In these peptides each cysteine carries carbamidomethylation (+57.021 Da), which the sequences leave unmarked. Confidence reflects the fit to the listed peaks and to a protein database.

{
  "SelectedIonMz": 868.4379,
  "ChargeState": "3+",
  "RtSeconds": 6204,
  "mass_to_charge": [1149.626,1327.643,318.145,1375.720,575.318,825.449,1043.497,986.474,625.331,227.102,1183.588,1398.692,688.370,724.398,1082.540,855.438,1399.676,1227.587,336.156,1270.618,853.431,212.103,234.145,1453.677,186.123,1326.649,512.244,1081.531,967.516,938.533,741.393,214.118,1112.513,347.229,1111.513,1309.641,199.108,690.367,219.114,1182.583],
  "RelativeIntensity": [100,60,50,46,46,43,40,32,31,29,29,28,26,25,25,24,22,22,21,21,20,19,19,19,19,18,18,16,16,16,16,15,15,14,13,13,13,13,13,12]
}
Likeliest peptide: FLHTLENM[Oxidation]GPAPEPNLTVLYSSR selected as M+1 (90%)
PTMs: oxidation on M8; Calculated monoisotopic mass: 2601.2897 Da; Intensity explained: 48%; Bonds covered: 9 of 22
Peak identities:
199.108,int PE-CO
212.103,int PN
227.102,int PE
512.244,y4
575.318,y10^2
625.331,y5
688.370,y12^2
724.398,y6
741.393,b6
825.449,y7
855.438,b7
938.533,y8
1149.626,y10
1227.587,b11
1375.720,y12
1453.677,b13

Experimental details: The proteins were cleaved with trypsin.